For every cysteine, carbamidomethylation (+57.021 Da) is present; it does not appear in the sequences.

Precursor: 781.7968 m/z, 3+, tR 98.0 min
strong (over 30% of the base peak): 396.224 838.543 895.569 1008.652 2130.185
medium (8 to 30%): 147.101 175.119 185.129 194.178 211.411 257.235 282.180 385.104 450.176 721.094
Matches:
- ALIPAINTNDAQLLGPGLLVLAR (low)
Explained peaks:
* 895.569 = y9
* 838.543 = y8
* 1008.652 = y10
* 396.224 = PAIN internal
* 185.129 = b2
* 282.180 = IPA internal
* 175.119 = y1

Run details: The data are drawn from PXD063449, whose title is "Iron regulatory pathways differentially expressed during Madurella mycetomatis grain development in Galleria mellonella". Sample origin: Madurella mycetomatis. Experimental condition: strain: MM55; material: mycelia; treatment: iron limitation; time: 7 days; medium: iron-deplete yeast nitrogen base with glucose and glutamine, pH 6.5; extract: SDS lysate, FASP tryptic digest. Proteins were proteolysed with trypsin. Acquisition: HCD on Q Exactive.